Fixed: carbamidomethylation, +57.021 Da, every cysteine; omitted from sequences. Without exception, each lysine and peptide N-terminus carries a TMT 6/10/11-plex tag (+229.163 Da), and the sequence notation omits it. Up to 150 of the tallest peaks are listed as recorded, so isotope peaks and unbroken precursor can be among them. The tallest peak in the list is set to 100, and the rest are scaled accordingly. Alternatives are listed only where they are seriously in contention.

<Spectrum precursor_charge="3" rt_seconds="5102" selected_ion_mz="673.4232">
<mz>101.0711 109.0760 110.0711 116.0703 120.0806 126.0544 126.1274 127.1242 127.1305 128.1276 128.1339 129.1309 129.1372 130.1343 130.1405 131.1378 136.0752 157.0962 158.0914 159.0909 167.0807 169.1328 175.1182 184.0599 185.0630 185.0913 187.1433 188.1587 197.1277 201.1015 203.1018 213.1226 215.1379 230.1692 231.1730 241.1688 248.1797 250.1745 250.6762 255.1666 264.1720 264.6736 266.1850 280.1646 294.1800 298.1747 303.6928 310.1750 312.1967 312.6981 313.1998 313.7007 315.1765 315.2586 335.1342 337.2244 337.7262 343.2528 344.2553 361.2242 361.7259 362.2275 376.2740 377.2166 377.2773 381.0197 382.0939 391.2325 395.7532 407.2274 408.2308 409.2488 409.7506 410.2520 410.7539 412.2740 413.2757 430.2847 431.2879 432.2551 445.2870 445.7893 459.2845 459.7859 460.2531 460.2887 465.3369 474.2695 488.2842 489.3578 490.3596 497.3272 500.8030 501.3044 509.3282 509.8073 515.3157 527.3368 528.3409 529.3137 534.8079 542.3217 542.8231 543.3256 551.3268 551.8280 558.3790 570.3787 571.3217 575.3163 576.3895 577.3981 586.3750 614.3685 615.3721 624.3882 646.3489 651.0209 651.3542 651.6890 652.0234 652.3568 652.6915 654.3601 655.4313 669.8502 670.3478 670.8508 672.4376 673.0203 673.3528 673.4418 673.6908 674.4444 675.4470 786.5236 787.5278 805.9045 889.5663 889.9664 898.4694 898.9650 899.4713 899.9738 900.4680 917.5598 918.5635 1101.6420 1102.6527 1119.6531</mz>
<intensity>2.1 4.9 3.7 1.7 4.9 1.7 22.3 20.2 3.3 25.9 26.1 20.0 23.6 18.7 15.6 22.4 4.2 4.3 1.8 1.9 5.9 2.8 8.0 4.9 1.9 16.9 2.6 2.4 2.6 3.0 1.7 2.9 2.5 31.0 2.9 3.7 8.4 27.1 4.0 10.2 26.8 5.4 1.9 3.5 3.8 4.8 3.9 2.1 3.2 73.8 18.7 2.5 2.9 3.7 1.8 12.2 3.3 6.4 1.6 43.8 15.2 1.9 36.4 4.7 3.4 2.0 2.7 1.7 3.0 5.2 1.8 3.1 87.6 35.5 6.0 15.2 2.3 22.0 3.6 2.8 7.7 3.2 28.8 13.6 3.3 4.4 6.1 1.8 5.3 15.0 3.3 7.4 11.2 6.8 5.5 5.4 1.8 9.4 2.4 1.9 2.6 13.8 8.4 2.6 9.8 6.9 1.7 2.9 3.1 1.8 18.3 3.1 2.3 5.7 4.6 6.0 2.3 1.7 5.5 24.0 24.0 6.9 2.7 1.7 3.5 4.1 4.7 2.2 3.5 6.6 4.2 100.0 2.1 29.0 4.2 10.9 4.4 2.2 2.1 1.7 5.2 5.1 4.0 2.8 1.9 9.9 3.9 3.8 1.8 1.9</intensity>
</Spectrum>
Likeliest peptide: LSPPPPVTTLLPSIK
P(correct): 99%
Runners-up: n/a
Molecular formula: C90[13C]8H166N18[15N]2O24 | Theoretical neutral mass: 2017.2593 Da | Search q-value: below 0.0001 | Organism: Mus musculus | Stretches of unproven order: P5-V7
Peaks accounted for: y1 = 376.2740, y2 = 489.3578, y3 = 576.3895, y4^2 = 337.2244, y5 = 786.5236, b1 = 343.2528, b2 = 430.2847, b3 = 527.3368, b4 = 624.3882, b7 = 917.5598, b9 = 1119.6531, y3-H2O = 558.3790, y4-H2O = 655.4313, b2-H2O = 412.2740, b3-H2O = 509.3282, b9-H2O = 1101.6420, a1 = 315.2586, a7 = 889.5663, internal-PVT-H2O = 280.1646, internal-PPV = 294.1800, internal-PVT = 298.1747, internal-PPPV = 391.2325, internal-PPPPV = 488.2842, tag ion = 230.1692, reporter ion = 126.1274, reporter ion = 127.1242, reporter ion = 127.1305, reporter ion = 128.1276, reporter ion = 128.1339, reporter ion = 129.1309, reporter ion = 129.1372, reporter ion = 130.1343, reporter ion = 130.1405, reporter ion = 131.1378, tag ion+i = 231.1730, y4^2+i = 337.7262, b1+i = 344.2553, y1+i = 377.2773, b2-H2O+i = 413.2757, b2+i = 431.2879, y2+i = 490.3596, b3+i = 528.3409, y3+i = 577.3981, y5+i = 787.5278, b7+i = 918.5635, b9-H2O+i = 1102.6527

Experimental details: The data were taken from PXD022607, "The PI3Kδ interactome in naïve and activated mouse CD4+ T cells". Organism of origin: Mus musculus. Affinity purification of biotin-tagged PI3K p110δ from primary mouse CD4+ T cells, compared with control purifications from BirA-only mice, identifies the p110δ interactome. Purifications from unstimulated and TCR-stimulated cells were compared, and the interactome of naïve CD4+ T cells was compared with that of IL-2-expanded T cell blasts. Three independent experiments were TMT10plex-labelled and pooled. Experimental condition: material: CD4+ T cell blasts; extract: streptavidin affinity purification; mixed: p110δ-AviTag vs control pull-down, unstimulated vs TCR-stimulated. Digestion was done with trypsin. Fragmentation by HCD; spectra measured on Q Exactive Plus.